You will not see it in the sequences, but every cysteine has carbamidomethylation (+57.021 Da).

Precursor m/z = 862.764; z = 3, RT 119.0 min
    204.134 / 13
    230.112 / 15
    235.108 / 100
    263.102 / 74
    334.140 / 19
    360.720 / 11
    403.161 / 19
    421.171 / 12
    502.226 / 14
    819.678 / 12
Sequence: DFASVTQFAADHYEVTVLSTSLGK
Certainty: 60%
Neutral mass: 2585.270 Da
Ion assignments: 235.108 is a2, 263.102 is b2, 403.161 is b4-H2O, 334.140 is b3, 230.112 is int(TQ), 502.226 is b5-H2O, 204.134 is y2, 421.171 is b4

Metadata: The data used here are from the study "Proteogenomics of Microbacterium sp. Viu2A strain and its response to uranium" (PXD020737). Organism(s): Microbacterium sp. Sample details: strain: Viu2A. The proteins were cleaved with trypsin. Measured on Q Exactive HF.